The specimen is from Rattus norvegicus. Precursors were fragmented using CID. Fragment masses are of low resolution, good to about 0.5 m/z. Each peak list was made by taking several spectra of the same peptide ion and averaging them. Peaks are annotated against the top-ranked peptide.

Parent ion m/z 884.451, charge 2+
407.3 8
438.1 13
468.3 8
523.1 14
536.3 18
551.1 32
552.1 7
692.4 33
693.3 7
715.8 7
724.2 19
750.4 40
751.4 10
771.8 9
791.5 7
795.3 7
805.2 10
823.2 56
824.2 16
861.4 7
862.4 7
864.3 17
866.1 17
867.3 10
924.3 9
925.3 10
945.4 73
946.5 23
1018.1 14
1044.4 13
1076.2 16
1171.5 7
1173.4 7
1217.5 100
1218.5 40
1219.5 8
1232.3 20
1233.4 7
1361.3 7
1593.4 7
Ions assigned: y3 = 407.3, a4 = 438.1, y10 2+ = 523.1, y4 = 536.3, y6 = 692.4, y6 isotope = 693.3, y13 2+ = 715.8, b6 = 724.2, y7 = 791.5, a7 = 795.3, b7-H2O = 805.2, b7 = 823.2, b7 isotope = 824.2, b8-H2O = 862.4, y9 = 945.4, y9 isotope = 946.5, y10 = 1044.4, b10 = 1076.2, y11 = 1173.4, b12 = 1232.3, b12 isotope = 1233.4, b15 = 1593.4
Possible identities:
  Q[Gln->pyro-Glu]LLQEEVGPVGVETMR (prob. 0.99)
Modifications: cyclisation to pyroglutamate on Q1 | Molecular formula: C76H126N20O26S | Bond coverage: 9 of 15